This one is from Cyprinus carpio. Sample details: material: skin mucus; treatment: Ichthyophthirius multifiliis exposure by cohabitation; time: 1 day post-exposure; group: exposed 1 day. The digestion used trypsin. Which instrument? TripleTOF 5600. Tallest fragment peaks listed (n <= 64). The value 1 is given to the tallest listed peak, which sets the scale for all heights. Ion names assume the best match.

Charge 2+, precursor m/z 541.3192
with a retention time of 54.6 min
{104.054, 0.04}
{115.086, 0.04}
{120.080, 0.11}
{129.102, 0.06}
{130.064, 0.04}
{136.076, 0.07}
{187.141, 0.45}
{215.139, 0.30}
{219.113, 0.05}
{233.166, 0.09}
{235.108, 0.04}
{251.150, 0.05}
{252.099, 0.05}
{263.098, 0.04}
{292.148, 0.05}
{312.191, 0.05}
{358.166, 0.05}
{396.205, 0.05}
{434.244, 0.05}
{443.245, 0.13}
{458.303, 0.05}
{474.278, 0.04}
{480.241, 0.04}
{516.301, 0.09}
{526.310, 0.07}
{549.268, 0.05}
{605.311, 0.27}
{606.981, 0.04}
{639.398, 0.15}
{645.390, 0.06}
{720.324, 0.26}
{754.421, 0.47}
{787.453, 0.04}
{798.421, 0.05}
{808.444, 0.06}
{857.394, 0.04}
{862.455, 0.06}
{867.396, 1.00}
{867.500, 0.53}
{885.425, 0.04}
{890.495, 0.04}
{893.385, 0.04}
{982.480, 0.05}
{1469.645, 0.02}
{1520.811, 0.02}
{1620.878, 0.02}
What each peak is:
187.14  a2+
215.14  b2+
396.21  y3-NH3+
443.25  b4+
526.31  y4+
639.40  y5+
754.42  y6+
867.50  y7+
Potential peptides:
- TLIDILTHR [near certain, 98%]
Modified residues: none
Chemical formula: C48H84N14O14
Theoretical neutral mass: 1080.6291 Da
Precursor mass error: -4.9 ppm
Share of listed intensity explained: 40%
Bond coverage: 4 of 8
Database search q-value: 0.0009
Residues the ladder does not order: T1-L2, L6-R9